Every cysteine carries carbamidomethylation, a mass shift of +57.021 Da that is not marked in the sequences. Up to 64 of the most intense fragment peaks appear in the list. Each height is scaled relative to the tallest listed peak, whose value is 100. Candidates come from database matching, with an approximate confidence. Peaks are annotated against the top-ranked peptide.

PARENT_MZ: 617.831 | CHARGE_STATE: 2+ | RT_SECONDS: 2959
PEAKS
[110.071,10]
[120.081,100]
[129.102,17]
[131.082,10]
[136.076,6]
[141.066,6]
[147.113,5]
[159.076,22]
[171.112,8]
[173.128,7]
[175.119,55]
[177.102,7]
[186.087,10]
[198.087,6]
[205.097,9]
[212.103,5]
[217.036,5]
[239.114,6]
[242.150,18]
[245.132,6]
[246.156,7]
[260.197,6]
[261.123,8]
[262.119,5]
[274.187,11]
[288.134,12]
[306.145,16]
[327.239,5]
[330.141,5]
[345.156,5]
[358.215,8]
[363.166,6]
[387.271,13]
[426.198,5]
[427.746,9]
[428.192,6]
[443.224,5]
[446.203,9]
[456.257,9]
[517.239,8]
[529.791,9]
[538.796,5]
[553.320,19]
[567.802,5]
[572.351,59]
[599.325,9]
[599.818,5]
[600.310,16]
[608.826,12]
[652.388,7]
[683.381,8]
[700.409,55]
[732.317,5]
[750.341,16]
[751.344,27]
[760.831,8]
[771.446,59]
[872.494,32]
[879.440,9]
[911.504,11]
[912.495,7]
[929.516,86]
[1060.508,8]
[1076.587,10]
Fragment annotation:
mz,ion
120.081,imm F
131.082,a(2)
141.066,b(2)-H2O
159.076,b(2)
175.119,y(1)
177.102,internal GF-CO
186.087,internal QG
205.097,internal GF
242.150,internal QL
262.119,internal GFG
274.187,y(2)
288.134,b(3)-H2O
306.145,b(3)
345.156,b(4)-H2O
363.166,b(4)
387.271,y(3)
427.746,y(8)-H2O^2
446.203,b(5)-H2O
456.257,y(9)-H2O^2
517.239,b(6)-H2O
529.791,y(10)-H2O^2
538.796,y(10)^2
572.351,y(5)
608.826,precursor-H2O^2
683.381,y(6)-NH3
700.409,y(6)
771.446,y(7)
872.494,y(8)
911.504,y(9)-H2O
912.495,y(9)-NH3
929.516,y(9)
1076.587,y(10)
Rank 1: TGFGTAQGQLVR
Probability: 99%
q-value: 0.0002
Protein match: Endoplasmic reticulum ca-transporting P-type atpase (A0A0F7SXL9)
Position in protein: 378-389
Precursor neutral mass: 1233.647 Da

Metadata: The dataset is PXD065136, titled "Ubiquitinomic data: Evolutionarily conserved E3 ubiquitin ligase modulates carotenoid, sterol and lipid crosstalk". Sample: Phaffia rhodozyma. The sample: strain: CBS 6938; genotype: wild type; material: cells; time: 12 h culture; extract: K-ε-GG ubiquitin remnant peptide enrichment. Proteolytic enzyme: trypsin. Instrument: Q Exactive HF-X (fragmentation by HCD).